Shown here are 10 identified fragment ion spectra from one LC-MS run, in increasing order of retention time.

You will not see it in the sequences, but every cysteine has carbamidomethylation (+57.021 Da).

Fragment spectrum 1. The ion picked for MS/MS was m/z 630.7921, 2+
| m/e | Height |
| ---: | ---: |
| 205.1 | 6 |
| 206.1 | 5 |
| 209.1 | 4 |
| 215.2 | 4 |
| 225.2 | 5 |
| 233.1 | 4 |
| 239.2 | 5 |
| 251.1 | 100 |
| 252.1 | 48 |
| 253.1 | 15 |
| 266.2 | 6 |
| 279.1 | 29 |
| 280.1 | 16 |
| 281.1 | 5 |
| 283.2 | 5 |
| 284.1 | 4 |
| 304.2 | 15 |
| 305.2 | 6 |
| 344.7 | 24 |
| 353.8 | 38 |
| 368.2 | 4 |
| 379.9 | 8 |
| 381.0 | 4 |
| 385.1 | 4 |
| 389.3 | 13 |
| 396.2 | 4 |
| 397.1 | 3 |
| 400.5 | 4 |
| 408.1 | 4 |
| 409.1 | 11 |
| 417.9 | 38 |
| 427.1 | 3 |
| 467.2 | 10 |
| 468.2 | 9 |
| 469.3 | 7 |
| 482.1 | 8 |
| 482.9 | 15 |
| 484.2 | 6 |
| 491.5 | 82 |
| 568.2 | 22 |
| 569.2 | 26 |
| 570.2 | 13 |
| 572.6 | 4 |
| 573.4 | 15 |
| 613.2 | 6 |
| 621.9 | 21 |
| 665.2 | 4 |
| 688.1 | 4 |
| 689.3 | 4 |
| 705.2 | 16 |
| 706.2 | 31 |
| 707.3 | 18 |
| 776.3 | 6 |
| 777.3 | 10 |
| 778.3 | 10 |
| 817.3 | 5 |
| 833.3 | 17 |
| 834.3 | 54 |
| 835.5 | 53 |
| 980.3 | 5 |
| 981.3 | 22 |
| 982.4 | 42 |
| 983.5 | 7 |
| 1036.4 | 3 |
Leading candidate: HSSFHVFDER (0.85)
Annotated peaks:
* 225.2 = b2+
* 304.2 = y2+
* 621.9 = p-H2O++
* 665.2 = y5+
* 1036.4 = y8+

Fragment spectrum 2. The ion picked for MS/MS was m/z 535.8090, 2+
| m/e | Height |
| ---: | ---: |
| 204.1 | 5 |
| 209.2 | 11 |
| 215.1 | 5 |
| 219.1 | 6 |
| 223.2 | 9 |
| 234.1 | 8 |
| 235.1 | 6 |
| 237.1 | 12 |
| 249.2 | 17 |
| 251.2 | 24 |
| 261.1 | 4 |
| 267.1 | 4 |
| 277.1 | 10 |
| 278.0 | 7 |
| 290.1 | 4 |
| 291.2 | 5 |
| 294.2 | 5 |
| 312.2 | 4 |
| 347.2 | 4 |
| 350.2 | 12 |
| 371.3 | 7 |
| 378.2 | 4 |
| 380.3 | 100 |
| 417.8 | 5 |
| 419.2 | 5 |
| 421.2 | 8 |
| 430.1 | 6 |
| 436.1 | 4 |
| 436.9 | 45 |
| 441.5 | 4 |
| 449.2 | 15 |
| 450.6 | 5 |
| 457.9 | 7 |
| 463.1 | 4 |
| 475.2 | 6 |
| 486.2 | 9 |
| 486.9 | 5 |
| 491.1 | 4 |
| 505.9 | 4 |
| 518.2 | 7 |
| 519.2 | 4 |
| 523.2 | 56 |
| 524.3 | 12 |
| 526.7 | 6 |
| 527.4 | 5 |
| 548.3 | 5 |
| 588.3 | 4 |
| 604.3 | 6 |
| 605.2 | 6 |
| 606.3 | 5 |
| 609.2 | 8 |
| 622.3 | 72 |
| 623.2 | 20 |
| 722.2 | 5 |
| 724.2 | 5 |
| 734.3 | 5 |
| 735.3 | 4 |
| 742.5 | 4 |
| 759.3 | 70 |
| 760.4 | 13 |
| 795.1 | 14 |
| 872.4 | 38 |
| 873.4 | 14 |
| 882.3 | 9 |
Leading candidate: VVIHVSNFR (0.99)
Annotated peaks:
* 294.2 = b3-H2O+
* 312.2 = b3+
* 380.3 = y6++
* 419.2 = y3-NH3+
* 421.2 = a4+
* 436.9 = y7++
* 449.2 = b4+
* 486.2 = y8++
* 523.2 = y4+
* 524.3 = y4+ isotope
* 548.3 = b5+
* 604.3 = y5-H2O+
* 622.3 = y5+
* 623.2 = y5+ isotope
* 759.3 = y6+
* 760.4 = y6+ isotope
* 872.4 = y7+
* 873.4 = y7+ isotope

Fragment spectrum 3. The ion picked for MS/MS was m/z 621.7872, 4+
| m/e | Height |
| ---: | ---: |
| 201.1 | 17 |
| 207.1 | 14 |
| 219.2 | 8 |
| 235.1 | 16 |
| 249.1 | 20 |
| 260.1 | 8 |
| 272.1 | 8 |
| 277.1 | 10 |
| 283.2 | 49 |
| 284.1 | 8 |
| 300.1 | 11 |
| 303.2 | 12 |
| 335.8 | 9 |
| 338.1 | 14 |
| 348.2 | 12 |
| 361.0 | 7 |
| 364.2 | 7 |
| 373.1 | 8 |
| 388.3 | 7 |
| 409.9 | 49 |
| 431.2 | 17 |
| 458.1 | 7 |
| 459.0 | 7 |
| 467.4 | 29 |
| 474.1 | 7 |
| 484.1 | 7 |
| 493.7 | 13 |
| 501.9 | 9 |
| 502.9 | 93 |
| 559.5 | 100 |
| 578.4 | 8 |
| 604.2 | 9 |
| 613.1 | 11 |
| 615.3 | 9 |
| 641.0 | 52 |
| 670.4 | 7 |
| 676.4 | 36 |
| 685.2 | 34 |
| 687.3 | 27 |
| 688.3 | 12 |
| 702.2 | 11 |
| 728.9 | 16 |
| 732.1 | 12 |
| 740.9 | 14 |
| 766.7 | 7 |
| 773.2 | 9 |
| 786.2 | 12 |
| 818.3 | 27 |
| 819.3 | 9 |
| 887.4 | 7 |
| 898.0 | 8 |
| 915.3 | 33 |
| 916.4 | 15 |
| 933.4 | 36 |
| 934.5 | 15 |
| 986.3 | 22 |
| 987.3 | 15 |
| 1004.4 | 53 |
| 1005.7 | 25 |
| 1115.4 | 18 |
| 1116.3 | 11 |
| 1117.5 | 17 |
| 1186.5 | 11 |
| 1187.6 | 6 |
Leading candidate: EGNMSREEAEAYLADMQQQKR (0.99)
Annotated peaks:
* 260.1 = b5++
* 283.2 = b3-H2O+
* 303.2 = y2+
* 338.1 = b6++
* 409.9 = y6++
* 431.2 = y3+
* 467.4 = b8++ or y7++
* 502.9 = b9++ or y8++
* 559.5 = y4+ or y9++
* 604.2 = y15+++
* 641.0 = y10++
* 670.4 = y5-NH3+
* 676.4 = y11++
* 685.2 = y17+++
* 687.3 = y5+
* 688.3 = y5+ isotope
* 728.9 = y18+++
* 740.9 = b13++ or y12++
* 818.3 = y6+
* 819.3 = y6+ isotope
* 915.3 = b8-H2O+
* 916.4 = b8-H2O+ isotope
* 933.4 = y7+
* 934.5 = y7+ isotope
* 1004.4 = y8+ or b9+
* 1115.4 = b10-H2O+
* 1116.3 = b10-H2O+ isotope
* 1117.5 = y9+
* 1186.5 = b11-H2O+
* 1187.6 = b11-H2O+ isotope

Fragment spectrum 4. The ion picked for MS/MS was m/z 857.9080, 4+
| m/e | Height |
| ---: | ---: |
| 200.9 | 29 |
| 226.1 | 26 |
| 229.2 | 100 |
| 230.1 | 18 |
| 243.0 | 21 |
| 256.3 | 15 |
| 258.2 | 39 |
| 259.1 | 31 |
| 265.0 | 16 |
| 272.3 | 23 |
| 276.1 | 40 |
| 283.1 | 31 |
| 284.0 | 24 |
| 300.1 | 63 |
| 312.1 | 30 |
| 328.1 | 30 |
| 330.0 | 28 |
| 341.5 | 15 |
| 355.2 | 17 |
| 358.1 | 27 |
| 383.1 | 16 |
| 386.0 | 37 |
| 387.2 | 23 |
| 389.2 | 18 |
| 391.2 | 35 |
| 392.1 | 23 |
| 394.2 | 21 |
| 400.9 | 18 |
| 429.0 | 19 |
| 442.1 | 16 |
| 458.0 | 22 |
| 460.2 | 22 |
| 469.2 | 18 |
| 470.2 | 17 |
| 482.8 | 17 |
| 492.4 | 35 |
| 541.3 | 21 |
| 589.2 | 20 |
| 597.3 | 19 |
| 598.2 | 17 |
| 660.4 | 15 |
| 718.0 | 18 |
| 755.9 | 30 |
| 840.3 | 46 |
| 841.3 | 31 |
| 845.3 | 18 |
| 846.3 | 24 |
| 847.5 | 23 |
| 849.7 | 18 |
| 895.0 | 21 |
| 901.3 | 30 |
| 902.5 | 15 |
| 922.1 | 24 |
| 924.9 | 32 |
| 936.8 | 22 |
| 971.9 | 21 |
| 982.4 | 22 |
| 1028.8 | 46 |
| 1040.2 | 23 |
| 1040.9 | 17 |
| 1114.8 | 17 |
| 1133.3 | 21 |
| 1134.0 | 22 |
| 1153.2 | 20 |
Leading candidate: GGNVEEAAYTGDGEHVNSDFLNGLHKQEAIEK (0.90)
Annotated peaks:
* 229.2 = b3+
* 276.1 = y2+
* 328.1 = b4+
* 389.2 = y3+
* 442.1 = y4-H2O+
* 460.2 = y4+
* 589.2 = y5+
* 755.9 = y20+++
* 845.3 = y7+
* 901.3 = y24+++
* 922.1 = y16++
* 924.9 = y25+++
* 971.9 = y17++
* 982.4 = y8+
* 1040.2 = y18++
* 1133.3 = y20++

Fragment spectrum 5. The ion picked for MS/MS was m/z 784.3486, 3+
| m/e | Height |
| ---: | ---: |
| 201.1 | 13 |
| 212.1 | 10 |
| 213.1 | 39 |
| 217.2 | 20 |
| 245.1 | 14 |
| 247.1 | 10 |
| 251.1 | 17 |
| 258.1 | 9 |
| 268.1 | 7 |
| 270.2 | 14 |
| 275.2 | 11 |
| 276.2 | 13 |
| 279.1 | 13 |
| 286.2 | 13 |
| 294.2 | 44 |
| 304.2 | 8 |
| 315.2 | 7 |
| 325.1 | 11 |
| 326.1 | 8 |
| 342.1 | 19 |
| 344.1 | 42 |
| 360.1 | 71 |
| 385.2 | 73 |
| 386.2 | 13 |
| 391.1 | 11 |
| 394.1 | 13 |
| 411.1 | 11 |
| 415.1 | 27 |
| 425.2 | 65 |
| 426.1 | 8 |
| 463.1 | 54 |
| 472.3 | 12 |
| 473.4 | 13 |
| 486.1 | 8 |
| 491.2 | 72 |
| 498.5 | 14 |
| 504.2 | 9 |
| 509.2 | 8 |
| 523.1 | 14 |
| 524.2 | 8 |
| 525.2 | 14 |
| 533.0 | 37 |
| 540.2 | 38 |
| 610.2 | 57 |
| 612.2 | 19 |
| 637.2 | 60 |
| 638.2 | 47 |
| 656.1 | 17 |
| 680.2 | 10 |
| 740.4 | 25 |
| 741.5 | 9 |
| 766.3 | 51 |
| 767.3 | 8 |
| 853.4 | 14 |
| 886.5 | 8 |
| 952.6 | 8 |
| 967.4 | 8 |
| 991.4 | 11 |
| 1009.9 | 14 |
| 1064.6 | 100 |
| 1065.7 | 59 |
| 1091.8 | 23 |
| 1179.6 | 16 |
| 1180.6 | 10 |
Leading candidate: GIYDDQEEYFHDMAQAYKK (0.90)
Annotated peaks:
* 258.1 = y2-NH3+
* 275.2 = y2+
* 491.2 = y4-H2O+
* 509.2 = y4+
* 637.2 = y5+
* 766.3 = y12++
* 1009.9 = y16++

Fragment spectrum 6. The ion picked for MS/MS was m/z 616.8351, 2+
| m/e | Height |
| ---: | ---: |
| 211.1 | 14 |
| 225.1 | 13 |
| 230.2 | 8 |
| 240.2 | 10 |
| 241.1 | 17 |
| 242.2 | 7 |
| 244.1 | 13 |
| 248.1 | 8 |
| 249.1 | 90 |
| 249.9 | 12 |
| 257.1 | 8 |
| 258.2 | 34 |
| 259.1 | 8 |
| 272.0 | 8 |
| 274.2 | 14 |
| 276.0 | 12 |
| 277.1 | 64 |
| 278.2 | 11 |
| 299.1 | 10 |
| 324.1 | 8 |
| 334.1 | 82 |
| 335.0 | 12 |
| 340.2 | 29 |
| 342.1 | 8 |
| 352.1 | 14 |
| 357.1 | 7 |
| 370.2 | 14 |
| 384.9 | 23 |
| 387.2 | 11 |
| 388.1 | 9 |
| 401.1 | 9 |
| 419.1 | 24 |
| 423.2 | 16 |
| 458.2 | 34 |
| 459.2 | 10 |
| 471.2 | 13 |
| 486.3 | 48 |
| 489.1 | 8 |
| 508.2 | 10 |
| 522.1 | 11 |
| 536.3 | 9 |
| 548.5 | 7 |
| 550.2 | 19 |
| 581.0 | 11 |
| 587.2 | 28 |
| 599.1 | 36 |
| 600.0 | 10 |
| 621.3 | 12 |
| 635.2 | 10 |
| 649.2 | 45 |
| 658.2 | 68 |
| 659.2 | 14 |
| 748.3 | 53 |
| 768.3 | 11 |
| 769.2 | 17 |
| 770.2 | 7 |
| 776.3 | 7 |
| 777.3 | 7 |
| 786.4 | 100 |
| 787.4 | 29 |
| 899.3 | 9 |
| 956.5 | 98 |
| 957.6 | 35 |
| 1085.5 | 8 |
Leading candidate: FEGIQAEAIVR (0.99)
Annotated peaks:
* 249.1 = a2+
* 257.1 = y2-NH3+
* 274.2 = y2+
* 277.1 = b2+
* 334.1 = b3+
* 370.2 = y3-NH3+
* 387.2 = y3+
* 419.1 = a4+
* 458.2 = y4+
* 459.2 = y4+ isotope
* 587.2 = y5+
* 658.2 = y6+
* 659.2 = y6+ isotope
* 768.3 = y7-H2O+
* 786.4 = y7+
* 787.4 = y7+ isotope
* 899.3 = y8+
* 956.5 = y9+
* 957.6 = y9+ isotope
* 1085.5 = y10+

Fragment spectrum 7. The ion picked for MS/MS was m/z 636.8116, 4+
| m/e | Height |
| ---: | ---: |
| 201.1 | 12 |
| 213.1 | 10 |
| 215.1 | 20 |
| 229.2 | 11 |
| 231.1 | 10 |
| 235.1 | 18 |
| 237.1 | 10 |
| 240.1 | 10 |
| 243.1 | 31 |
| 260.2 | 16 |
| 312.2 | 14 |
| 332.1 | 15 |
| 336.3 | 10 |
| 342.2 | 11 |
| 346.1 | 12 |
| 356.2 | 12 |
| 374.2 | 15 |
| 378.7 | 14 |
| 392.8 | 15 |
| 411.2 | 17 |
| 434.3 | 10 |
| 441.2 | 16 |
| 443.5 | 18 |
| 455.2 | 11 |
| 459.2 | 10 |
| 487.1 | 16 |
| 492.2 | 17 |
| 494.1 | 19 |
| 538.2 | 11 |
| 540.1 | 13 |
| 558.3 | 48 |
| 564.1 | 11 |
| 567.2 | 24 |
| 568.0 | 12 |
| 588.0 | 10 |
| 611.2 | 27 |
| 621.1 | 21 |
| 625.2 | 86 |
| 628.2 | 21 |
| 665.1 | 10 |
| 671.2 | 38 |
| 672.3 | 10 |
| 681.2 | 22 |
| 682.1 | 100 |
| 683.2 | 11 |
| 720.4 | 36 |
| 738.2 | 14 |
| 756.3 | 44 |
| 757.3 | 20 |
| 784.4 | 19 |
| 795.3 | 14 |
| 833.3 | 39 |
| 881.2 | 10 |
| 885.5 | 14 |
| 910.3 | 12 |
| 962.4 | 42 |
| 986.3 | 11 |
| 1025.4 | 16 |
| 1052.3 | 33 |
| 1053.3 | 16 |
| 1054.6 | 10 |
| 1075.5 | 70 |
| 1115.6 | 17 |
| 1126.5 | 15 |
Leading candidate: ETDVHTTDGNILDFTEPNRELK (0.99)
Annotated peaks:
* 213.1 = b2-H2O+
* 231.1 = b2+
* 243.1 = y2-NH3+
* 260.2 = y2+
* 342.2 = b6++
* 346.1 = b3+
* 392.8 = b7++
* 625.2 = y10++
* 738.2 = y12++
* 756.3 = y6+
* 757.3 = y6+ isotope
* 784.4 = b7+
* 795.3 = y13++
* 881.2 = y15++
* 885.5 = y7+
* 986.3 = y8+
* 1052.3 = b10-H2O+
* 1053.3 = b10-H2O+ isotope
* 1115.6 = y9-H2O+

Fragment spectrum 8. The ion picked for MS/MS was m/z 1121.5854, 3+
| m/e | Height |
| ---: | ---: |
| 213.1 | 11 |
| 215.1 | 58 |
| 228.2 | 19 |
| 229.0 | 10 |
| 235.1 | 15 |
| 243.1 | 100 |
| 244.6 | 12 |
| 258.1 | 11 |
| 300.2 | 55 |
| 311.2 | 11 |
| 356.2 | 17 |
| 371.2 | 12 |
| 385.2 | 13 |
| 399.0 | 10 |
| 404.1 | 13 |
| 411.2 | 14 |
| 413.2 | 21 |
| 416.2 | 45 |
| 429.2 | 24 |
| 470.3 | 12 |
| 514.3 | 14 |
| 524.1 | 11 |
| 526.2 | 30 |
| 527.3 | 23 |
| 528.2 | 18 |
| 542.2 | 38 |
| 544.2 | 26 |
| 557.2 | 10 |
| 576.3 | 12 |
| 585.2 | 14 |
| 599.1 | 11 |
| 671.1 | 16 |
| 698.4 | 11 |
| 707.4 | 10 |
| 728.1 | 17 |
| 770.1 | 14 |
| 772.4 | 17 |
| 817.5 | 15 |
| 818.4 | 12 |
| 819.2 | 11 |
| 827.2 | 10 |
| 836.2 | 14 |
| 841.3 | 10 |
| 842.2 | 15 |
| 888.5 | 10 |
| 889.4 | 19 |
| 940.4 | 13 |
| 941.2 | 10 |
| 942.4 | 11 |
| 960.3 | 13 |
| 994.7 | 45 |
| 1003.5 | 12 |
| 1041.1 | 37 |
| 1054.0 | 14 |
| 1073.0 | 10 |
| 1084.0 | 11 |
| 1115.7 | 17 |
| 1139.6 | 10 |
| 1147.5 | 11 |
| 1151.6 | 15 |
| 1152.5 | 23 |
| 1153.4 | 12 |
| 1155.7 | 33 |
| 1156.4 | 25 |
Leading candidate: IELGEIDAVLANHPHIEQAAVVVREDQPGDK (0.90)
Annotated peaks:
* 215.1 = a2+
* 243.1 = b2+
* 356.2 = b3+
* 385.2 = a4+
* 413.2 = b4+
* 416.2 = y4+
* 514.3 = a5+
* 526.2 = y5-H2O+
* 542.2 = b5+
* 544.2 = y5+
* 841.3 = b8+
* 940.4 = b9+
* 994.7 = y18++
* 1041.1 = y29+++
* 1115.7 = p-H2O+++
* 1151.6 = b22-H2O++
* 1155.7 = y21++

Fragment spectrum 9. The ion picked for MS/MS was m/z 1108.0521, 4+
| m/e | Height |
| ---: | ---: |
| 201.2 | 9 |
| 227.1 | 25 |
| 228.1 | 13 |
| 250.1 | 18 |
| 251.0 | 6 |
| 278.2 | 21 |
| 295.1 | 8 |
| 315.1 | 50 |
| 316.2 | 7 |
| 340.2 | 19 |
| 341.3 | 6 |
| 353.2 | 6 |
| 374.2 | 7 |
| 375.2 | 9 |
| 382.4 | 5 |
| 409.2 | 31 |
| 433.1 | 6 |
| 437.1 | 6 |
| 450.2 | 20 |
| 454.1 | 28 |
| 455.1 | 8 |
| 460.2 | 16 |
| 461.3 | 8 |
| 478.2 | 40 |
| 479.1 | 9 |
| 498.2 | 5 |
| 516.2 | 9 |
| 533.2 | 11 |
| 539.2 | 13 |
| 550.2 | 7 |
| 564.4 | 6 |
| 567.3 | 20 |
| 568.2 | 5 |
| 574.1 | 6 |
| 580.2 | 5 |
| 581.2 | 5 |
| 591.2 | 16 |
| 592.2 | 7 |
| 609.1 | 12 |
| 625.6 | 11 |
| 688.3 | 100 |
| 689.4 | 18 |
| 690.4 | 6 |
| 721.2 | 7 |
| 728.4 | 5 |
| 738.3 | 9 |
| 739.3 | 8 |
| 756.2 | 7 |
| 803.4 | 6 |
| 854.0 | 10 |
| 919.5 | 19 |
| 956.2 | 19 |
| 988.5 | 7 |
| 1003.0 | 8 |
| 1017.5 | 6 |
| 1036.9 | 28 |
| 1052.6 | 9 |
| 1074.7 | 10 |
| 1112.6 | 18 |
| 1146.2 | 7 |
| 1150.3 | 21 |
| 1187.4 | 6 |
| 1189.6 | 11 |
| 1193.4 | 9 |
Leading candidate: SINYMFPELNITANDIESSWAGLRPLIHEEGKDPSEISR (0.90)
Annotated peaks:
* 201.2 = b2+
* 315.1 = b3+
* 375.2 = y3+
* 450.2 = a4+
* 460.2 = b4-H2O+
* 478.2 = b4+
* 479.1 = b4+ isotope
* 574.1 = y5-NH3+
* 591.2 = y5+ or b5-H2O+
* 609.1 = b5+
* 688.3 = y6+
* 689.4 = y6+ isotope
* 738.3 = b6-H2O+
* 756.2 = b6+
* 803.4 = y7+
* 854.0 = y15++
* 988.5 = y9+
* 1052.6 = y19++

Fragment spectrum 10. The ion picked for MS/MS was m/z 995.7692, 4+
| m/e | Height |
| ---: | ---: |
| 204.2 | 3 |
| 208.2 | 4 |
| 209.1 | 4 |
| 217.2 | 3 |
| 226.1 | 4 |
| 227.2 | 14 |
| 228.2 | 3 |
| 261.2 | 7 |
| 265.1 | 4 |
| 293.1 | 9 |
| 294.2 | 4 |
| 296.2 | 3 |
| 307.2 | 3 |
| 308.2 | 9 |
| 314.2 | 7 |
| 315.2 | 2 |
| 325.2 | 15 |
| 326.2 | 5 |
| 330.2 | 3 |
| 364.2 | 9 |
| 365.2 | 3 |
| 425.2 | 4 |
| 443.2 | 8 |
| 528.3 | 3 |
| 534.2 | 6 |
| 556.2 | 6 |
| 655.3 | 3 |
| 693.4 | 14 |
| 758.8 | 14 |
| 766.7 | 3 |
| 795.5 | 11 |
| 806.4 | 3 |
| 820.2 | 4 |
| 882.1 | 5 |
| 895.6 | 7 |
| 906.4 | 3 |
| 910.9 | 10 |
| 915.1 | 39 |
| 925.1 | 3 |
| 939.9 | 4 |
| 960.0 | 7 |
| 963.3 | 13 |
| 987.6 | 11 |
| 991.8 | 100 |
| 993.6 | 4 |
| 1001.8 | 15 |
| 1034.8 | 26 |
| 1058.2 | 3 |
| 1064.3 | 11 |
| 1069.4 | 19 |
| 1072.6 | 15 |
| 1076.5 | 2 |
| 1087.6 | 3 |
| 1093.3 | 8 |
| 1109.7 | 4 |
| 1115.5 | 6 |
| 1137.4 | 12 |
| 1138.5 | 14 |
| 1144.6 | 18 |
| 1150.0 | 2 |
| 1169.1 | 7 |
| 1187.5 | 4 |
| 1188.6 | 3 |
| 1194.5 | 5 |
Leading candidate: QPVPESEIVDNEADALHFAESIGFPVIIRPAYTLGGK (0.90)
Annotated peaks:
* 204.2 = y2+
* 208.2 = b2-H2O+
* 226.1 = b2+
* 261.2 = y3+
* 307.2 = b3-H2O+
* 308.2 = b3-NH3+
* 325.2 = b3+
* 534.2 = b5-NH3+
* 693.4 = y13++
* 758.8 = y21+++
* 806.4 = y8+
* 987.6 = b18-H2O++
* 1076.5 = b10-H2O+
* 1137.4 = y21++

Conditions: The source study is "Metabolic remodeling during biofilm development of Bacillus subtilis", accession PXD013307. Sample source (organism): Bacillus subtilis subsp. subtilis NCIB 3610 = ATCC 6051 = DSM 10. Sample conditions: strain: NCIB 3610; material: pellicle biofilm cells; time: 28 h. Protein cleavage by trypsin. Precursors were fragmented using HCD. Low-resolution MS/MS; allow 0.5 m/z on fragment masses.